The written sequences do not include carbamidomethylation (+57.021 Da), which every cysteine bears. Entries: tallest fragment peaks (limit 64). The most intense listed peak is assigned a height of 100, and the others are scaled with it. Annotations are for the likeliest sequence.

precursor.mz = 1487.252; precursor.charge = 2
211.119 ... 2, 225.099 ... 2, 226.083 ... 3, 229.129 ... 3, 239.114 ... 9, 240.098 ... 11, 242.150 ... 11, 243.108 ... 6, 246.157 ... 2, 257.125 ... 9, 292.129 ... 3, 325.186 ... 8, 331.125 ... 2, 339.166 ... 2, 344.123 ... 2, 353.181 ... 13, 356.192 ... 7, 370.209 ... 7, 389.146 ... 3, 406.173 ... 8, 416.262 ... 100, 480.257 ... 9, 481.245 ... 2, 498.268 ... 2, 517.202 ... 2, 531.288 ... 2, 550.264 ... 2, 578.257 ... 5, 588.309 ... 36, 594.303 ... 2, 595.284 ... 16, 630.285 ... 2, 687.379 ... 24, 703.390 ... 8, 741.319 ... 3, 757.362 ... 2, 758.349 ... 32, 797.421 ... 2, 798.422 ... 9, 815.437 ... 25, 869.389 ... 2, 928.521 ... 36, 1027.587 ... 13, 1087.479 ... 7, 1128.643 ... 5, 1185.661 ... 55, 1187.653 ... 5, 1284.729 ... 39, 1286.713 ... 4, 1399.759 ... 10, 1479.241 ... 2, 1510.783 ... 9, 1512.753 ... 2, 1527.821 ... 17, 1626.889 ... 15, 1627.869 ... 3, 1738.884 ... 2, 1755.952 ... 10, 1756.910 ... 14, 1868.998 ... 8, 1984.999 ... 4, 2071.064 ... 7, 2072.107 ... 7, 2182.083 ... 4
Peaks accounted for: a2 = 229.129, b2-H2O = 239.114, b2-NH3 = 240.098, int QI = 242.150, int QN = 243.108, y2 = 246.157, b2 = 257.125, int YQ = 292.129, int QSD = 331.125, b3-NH3 = 353.181, int IQN = 356.192, b3 = 370.209, int QNY = 406.173, y4 = 416.262, b4-H2O = 480.257, b4-NH3 = 481.245, b4 = 498.268, y5 = 531.288, y6 = 588.309, b5-H2O = 594.303, b5-NH3 = 595.284, y7 = 687.379, b6-H2O = 757.362, b6-NH3 = 758.349, y8-H2O = 797.421, y8 = 815.437, y9 = 928.521, y10 = 1027.587, b9-H2O = 1087.479, y11 = 1128.643, y12 = 1185.661, y13 = 1284.729, y14 = 1399.759, y15-NH3 = 1510.783, y15 = 1527.821, y16 = 1626.889, y17-NH3 = 1738.884, y18 = 1868.998, y20 = 2071.064, y21-NH3 = 2182.083
ID: QQIQNYQSDIEVQDVGTVIQVGDGIAR
Chance of being right: 0.99
Modifications: none; Cleavages seen: 19 of 26; Order not fixed by the main ion series: N5-Q7, S8-D9, I10-E11, G24-I25, A26-R27

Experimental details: Proteomics-type runs of Bacillus samples. Recorded for this sample: organism: Bacillus sp. Proteolysis: trypsin.